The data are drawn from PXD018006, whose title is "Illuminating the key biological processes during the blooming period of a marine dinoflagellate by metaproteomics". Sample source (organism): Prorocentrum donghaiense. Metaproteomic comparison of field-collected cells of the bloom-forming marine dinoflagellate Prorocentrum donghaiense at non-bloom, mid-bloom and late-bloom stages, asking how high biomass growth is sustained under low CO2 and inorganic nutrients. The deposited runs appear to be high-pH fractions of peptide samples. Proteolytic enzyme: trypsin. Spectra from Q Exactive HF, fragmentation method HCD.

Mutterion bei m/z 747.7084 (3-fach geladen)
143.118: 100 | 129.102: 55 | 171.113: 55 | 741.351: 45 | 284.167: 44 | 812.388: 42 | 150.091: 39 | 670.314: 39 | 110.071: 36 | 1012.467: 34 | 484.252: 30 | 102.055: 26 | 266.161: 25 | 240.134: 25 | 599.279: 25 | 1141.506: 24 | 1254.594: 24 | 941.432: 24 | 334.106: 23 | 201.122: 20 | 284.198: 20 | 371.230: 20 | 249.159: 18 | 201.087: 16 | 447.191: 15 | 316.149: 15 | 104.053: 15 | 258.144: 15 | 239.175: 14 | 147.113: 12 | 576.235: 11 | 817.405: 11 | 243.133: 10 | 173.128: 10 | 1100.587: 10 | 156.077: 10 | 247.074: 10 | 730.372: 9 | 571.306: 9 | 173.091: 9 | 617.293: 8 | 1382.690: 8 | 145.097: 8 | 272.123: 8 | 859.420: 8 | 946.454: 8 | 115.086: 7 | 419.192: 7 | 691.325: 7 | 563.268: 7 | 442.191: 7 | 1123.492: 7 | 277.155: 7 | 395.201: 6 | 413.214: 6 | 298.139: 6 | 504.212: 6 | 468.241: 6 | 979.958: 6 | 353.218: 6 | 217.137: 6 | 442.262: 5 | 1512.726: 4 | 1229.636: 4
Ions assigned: y_1 +K 147.11, y_3 +EH 413.21, y_4 +A 484.25, y_5 +D 599.28, y_6 +A 670.31, y_7 +A 741.35, y_8 +A 812.39, y_9 +E 941.43, y_10 +A 1012.47, y_11 +E 1141.51, y_12 +L 1254.59, y_13 +K 1382.69, b_8 859.42, b_11 +KLE 1229.64, y_1-H2O 129.10, y_2-H2O 266.16, y_3-H2O 395.20, y_11-H2O 1123.49, internal-AEA 272.12, internal-ADM[Oxidation] 334.11, internal-KLE-H2O 353.22, internal-KLE 371.23, internal-KLEA 442.26, internal-IADM[Oxidation] 447.19, imm E 102.06, imm M 104.05, imm H 110.07
Plausible peptides: {"ALIADM[Oxidation]IDKLEAEAAADAEHK": 0.99}
Formula: C95H157N25O35S; Precursor error: +1.7 ppm; Explained intensity: 50%; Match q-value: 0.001; Source protein: Uncharacterized protein (PCOR1329_LOCUS66718, A0ABN9WF44); Protein positions: 398-418; Measured neutral mass: 2240.103 Da; Residues whose order the peaks leave open: A1-D8, E19-H20